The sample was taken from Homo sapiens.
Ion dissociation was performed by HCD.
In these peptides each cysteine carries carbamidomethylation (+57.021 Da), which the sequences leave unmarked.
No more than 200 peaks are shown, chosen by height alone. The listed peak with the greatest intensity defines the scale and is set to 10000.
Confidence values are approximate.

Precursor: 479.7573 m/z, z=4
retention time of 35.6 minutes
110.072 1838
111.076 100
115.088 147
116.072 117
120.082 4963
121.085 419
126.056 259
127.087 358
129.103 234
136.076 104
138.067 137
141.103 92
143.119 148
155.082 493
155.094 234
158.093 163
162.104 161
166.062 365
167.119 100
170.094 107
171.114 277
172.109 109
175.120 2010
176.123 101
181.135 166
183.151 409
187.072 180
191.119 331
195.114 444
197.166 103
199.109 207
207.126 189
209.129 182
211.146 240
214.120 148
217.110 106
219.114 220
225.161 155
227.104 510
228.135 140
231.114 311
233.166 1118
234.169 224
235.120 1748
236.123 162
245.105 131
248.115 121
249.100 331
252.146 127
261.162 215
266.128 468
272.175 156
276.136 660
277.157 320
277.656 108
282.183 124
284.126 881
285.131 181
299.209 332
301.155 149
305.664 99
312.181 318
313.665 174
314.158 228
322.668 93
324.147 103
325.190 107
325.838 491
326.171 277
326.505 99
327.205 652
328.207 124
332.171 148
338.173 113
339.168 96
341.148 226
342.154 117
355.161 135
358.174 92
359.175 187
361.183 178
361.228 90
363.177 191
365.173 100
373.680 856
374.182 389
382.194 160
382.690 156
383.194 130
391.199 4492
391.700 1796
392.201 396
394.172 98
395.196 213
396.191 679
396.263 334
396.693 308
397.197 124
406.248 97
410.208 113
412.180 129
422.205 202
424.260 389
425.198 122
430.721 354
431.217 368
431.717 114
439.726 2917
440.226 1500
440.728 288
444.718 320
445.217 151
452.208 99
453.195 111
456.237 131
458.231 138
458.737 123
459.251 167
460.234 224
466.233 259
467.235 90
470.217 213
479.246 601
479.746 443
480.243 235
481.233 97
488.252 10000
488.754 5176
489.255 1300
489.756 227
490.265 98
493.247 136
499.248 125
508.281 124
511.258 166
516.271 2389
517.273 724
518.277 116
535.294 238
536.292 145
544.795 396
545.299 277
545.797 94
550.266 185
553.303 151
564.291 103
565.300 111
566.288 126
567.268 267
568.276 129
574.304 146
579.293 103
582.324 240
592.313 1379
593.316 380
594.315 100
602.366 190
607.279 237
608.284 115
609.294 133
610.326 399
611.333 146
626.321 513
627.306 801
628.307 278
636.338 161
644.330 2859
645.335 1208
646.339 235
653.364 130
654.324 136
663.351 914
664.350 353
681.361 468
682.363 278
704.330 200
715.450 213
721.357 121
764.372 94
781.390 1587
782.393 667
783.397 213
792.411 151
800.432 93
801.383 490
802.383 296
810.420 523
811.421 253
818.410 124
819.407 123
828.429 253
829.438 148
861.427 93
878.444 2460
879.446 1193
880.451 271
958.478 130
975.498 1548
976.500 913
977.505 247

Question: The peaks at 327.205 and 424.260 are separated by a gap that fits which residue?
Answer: The difference is 97.055, which corresponds to proline (P), residue mass 97.053.

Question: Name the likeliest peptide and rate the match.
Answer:
- LGVGPEGAFLPPHQGFHR (very strong)

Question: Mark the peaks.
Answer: 110.072 imm H, 111.076 imm H M+1, 120.082 imm F, 121.085 imm F M+1, 127.087 int GP-CO, 143.119 a(2), 155.082 int GP, 158.093 y(1)-NH3, 167.119 int PP-CO, 171.114 b(2), 175.120 y(1), 176.123 y(1) M+1, 183.151 int LP-CO, 187.072 int EG, 191.119 int AF-CO, 195.114 int PP, 199.109 int PE-CO, 207.126 int PH-CO, 211.146 int LP, 214.120 int GVG, 219.114 int AF, 227.104 int PE, 233.166 int FL-CO, 234.169 int FL-CO M+1, 235.120 int PH, 236.123 int PH M+1, 261.162 int FL, 266.128 int HQ, 276.136 int GAF, 284.126 int GPE, 285.131 int GPE M+1, 299.209 a(4), 312.181 y(2), 314.158 y(5)-NH3(2+), 322.668 y(5)(2+), 325.838 y(8)(3+), 326.171 y(8)(3+) M+1, 326.505 y(8)(3+) M+2, 327.205 b(4), 328.207 b(4) M+1, 332.171 int PPH, 341.148 int GPEG, 342.154 int GPEG M+1, 355.161 int PEGA, 363.177 int PHQ, 382.690 y(6)-NH3(2+), 383.194 int VGPE, 391.199 y(6)(2+), 391.700 y(6)(2+) M+1, 392.201 y(6)(2+) M+2, 396.263 a(5), 406.248 b(5)-H2O, 424.260 b(5), 439.726 y(7)(2+), 440.226 y(7)(2+) M+1, 440.728 y(7)(2+) M+2, 459.251 y(3), 460.234 int PPHQ, 470.217 int HQGF, 488.252 y(8)(2+), 488.754 y(8)(2+) M+1, 489.255 y(8)(2+) M+2, 489.756 y(8)(2+) M+3, 499.248 y(4)-NH3, 516.271 y(4), 517.273 y(4) M+1, 518.277 y(4) M+2, 535.294 b(6)-H2O, 536.292 b(6)-H2O M+1, 544.795 y(9)(2+), 545.299 y(9)(2+) M+1, 545.797 y(9)(2+) M+2, 553.303 b(6), 567.268 int PHQGF, 568.276 int PHQGF M+1, 582.324 a(7), 592.313 b(7)-H2O, 593.316 b(7)-H2O M+1, 594.315 b(7)-H2O M+2, 610.326 b(7), 611.333 b(7) M+1, 627.306 y(5)-NH3, 628.307 y(5)-NH3 M+1, 644.330 y(5), 645.335 y(5) M+1, 646.339 y(5) M+2, 653.364 a(8), 663.351 b(8)-H2O, 664.350 b(8)-H2O M+1, 681.361 b(8), 682.363 b(8) M+1, 704.330 int PHQGFH, 781.390 y(6), 782.393 y(6) M+1, 783.397 y(6) M+2, 800.432 a(9), 810.420 b(9)-H2O, 811.421 b(9)-H2O M+1, 828.429 b(9), 829.438 b(9) M+1, 878.444 y(7), 879.446 y(7) M+1, 880.451 y(7) M+2, 958.478 y(8)-NH3, 975.498 y(8), 976.500 y(8) M+1, 977.505 y(8) M+2

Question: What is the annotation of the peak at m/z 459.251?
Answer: m/z 459.251: y(3), the last 3 residues (FHR), charge 1+.

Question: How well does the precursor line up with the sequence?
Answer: By calculation the m/z is 479.7536, which means an error of +7.7 ppm.

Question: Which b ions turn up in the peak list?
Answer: b2, b4, b5, b6, b7, b8 and b9.